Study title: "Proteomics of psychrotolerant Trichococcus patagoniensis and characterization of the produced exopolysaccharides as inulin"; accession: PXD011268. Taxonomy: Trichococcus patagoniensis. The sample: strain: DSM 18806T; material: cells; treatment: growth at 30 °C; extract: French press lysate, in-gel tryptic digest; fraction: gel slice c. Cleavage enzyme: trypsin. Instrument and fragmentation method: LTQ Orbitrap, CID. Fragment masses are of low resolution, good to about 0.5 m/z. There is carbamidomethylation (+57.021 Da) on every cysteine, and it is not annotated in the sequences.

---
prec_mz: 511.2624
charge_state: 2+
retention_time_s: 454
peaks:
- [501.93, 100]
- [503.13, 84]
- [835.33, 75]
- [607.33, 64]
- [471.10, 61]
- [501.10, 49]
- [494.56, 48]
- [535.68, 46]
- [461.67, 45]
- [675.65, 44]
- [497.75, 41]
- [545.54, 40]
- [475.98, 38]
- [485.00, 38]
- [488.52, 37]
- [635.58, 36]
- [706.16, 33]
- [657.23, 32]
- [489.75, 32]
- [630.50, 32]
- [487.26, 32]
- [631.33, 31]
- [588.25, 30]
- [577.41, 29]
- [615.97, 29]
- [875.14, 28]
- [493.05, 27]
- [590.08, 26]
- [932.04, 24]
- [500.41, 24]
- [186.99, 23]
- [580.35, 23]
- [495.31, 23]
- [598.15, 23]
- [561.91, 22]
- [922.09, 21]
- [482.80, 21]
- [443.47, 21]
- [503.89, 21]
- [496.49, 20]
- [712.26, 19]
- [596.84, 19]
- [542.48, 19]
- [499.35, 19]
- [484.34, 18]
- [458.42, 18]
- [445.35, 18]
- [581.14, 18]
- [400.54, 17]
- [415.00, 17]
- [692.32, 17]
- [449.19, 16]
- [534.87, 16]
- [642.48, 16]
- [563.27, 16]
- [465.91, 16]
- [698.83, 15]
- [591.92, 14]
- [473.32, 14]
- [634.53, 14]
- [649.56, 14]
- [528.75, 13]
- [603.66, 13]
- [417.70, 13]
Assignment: VSEVNSTSAK
Chance of being right: 0.99
Calculated monoisotopic mass: 1020.5088 Da
Matched intensity: 23%
From protein: Cell shape-determining protein MreC (C8U37_101154, A0A2T5IR64)
Protein positions: 162-171
Taxon: Trichococcus patagoniensis
Fragment ions: 186.99 [b2], 415.00 [b4], 461.67 [y9 2+], 493.05 [y5], 501.93 [prec-H2O 2+], 598.15 [b6-H2O], 607.33 [y6], 706.16 [y7], 835.33 [y8], 875.14 [b9]